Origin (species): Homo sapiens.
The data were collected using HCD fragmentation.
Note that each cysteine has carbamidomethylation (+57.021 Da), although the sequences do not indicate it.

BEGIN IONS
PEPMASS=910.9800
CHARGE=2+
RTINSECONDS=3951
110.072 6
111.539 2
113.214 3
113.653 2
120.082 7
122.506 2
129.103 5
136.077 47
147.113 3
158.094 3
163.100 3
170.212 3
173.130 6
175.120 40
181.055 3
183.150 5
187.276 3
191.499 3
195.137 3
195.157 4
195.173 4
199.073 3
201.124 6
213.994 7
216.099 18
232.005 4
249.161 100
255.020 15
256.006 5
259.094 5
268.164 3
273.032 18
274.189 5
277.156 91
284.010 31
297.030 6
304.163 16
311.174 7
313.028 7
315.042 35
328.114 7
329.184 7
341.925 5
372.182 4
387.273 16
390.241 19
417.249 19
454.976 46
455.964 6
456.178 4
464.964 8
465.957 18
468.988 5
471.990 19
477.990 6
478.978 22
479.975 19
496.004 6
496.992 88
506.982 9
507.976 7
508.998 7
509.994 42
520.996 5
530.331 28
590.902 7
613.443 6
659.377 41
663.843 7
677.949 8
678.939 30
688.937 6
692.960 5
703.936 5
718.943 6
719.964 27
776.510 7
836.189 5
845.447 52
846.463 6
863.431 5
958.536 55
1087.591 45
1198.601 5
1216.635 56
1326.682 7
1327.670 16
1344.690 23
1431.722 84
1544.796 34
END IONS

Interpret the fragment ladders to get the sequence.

Precursor m/z 910.9800, charge 2+, neutral mass 1819.945 Da.

y fragments, read from the C-terminus, starting with one water and one proton (19.018):
y1 175.120: +156.102 = R
y2 304.163: +129.043 = E
y3 417.249: +113.086 = L/I
y4 530.331: +113.082 = L/I
y5 659.377: +129.046 = E
y6 845.447: +186.070 = W
y7 958.536: +113.089 = L/I
y8 1087.591: +129.055 = E
y9 1216.635: +129.044 = E
y10 1344.690: +128.055 = Q
y11 1431.722: +87.032 = S
y12 1544.796: +113.074 = L/I
How far from the last y ion to MH+? 276.16 = a gap that fits L/I + Y (order open)

The b ions, taken from the N-terminus, build up from a proton (1.007):
b2 277.156: +276.149 = a gap that fits L/I + Y (order open)
b3 390.241: +113.085 = L/I
b? 863.431: +473.190 = a gap, not read here

From these steps alone: [gap 276.149]LSQEELWELLER. Each L may be isoleucine.

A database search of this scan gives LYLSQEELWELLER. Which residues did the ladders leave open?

276.149: LY, 276.147 by calculation
The whole peptide comes to 1819.936 Da, against 1819.945 measured.

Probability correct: 0.99
Annotation:
| m/z | ion |
|---|---|
| 249.16 | a2 |
| 277.16 | b2 |
| 1431.72 | y11 |
| 1216.64 | y9 |
| 958.54 | y7 |
| 845.45 | y6 |
| 136.08 | imm. Y |
| 1087.59 | y8 |
| 659.38 | y5 |
| 175.12 | y1 |
| 1544.80 | y12 |
| 530.33 | y4 |
| 1344.69 | y10 |
| 417.25 | y3 |
| 390.24 | b3 |
| 216.10 | SQ internal |
| 1327.67 | y10-NH3 |
| 304.16 | y2 |
| 663.84 | y10-H2O^2+ |
| 311.17 | LSQ-H2O internal |
| 329.18 | LSQ internal |
| 1326.68 | y10-H2O |
| 201.12 | LS internal |
| 173.13 | LS-CO internal |
| 1198.60 | y9-H2O |
| 259.09 | EE internal |
| 863.43 | b7 |
| 372.18 | EEL internal |
| 158.09 | y1-NH3 |